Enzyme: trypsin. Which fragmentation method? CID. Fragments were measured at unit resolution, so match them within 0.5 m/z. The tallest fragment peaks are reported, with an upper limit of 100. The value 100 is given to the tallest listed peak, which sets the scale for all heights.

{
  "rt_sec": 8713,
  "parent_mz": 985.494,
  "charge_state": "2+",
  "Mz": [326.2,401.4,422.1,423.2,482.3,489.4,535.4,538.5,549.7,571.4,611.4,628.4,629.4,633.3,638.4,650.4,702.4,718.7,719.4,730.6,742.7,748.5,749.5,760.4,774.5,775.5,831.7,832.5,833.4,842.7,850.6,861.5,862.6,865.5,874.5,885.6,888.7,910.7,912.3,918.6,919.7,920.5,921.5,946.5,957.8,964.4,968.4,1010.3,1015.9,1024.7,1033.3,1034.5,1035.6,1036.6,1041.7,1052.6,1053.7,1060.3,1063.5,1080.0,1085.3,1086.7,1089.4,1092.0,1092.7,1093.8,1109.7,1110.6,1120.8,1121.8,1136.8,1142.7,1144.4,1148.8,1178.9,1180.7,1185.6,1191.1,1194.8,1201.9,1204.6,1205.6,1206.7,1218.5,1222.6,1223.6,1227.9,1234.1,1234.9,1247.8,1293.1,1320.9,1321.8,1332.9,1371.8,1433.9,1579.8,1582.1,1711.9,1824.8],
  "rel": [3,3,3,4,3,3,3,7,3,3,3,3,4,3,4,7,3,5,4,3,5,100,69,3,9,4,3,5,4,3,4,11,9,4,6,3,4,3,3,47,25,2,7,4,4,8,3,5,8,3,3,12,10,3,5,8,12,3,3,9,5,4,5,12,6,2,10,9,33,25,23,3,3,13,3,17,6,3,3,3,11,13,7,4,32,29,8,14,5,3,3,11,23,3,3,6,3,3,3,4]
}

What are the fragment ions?
538.5 = y4, 748.5 = y6 +PI, 861.5 = y7 +I, 918.6 = y8 +G, 1120.8 = y10 +MA, 1320.9 = y12 +SI, 1433.9 = y13 +I, 650.4 = b5, 850.6 = b7 +SI, 1052.6 = b9 +MA, 1109.7 = b10 +G, 1222.6 = b11 +I, 730.6 = y6-H2O, 633.3 = b5-NH3, 719.4 = b6-H2O, 832.5 = b7-H2O, 964.4 = b8-NH3, 1034.5 = b9-H2O, 1204.6 = b11-H2O, 1205.6 = b11-NH3, 919.7 = y8+i, 1121.8 = y10+i, 1206.7 = b11-NH3+i, 1223.6 = b11+i

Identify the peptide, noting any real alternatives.
DNC(+57.02)FISIMAGIPIDYIK
Posterior probability: 0.99

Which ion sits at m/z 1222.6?
The ion b11 gives the peak at m/z 1222.6; it corresponds to the first 11 residues (DNCFISIMAGI), charge 1+.

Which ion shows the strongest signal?
Identity of m/z 748.5: y6 - the last 6 residues (PIDYIK), charge 1+.

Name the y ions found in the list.
y4, y6, y7, y8, y10, y12 and y13.